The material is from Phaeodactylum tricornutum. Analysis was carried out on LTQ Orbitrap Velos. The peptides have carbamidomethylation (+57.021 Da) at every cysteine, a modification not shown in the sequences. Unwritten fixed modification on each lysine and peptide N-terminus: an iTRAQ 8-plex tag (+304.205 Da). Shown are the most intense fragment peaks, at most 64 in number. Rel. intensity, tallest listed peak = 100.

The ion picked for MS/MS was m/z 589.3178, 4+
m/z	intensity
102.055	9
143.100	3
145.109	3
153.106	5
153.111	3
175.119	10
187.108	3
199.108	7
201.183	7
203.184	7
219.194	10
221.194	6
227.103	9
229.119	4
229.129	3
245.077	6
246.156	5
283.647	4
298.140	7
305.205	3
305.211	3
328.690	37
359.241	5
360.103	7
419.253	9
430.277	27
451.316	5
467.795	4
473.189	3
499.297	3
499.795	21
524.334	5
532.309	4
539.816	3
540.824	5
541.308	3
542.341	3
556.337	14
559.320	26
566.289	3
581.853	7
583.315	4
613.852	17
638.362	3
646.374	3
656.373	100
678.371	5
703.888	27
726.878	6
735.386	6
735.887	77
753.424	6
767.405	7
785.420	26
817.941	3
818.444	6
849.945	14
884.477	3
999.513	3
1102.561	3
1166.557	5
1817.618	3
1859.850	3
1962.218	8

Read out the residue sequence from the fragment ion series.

With m/z 589.3178 and charge 4+, the precursor has a neutral mass of 2353.242 Da.

With water plus a proton (19.018) as the starting point, the y ladder from the C-terminus reads:
y1 175.119: +156.101 = R
y2 246.156: +71.037 = A
y3 359.241: +113.085 = L/I
y4 430.277: +71.036 = A
y5 559.320: +129.043 = E
y6 656.373: +97.053 = P
y7 785.420: +129.047 = E
y8 884.477: +99.057 = V
y9 999.513: +115.036 = D
MH+ exceeds the last y ion by 1354.74, corresponding to a gap (residues unknown)

b series read N-terminus first; origin at a proton (1.007):
b1 419.253: +418.246 = N with the terminal +304.21
b2 566.289: +147.036 = M(+15.99)

The complement of y 999.513 lies 789.45 from b 566.289: a gap (residues unknown)

Result: NM(+15.99){789.45}DVEPEALAR, incomplete where a mass is shown. L = Leu or Ile.

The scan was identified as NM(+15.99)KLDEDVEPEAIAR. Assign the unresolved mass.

789.45 = K(+304.21)LDE (calculated 789.454)
Peptide mass: 2353.241 Da (calculated).

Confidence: confident
Marked peaks: 656.37 y6, 735.89 b7²⁺, 328.69 y6²⁺, 430.28 y4, 785.42 y7, 559.32 y5, 499.80 b3²⁺, 613.85 b5²⁺, 849.95 b9²⁺, 556.34 b4²⁺, 175.12 y1, 419.25 b1, 227.10 int(EP), 102.06 imm. E, 298.14 int(PEA), 199.11 int(EP-CO), 767.41 y7-H2O, 360.10 int(DED), 726.88 b7-H2O²⁺, 245.08 int(DE), 246.16 y2, 678.37 b6²⁺, 359.24 y3, 229.12 int(LD), 566.29 b2, 999.51 y9, 229.13 y2-NH3, 884.48 y8, 473.19 int(LDED), 305.21 tag ion, 541.31 y5-H2O, 638.36 y6-H2O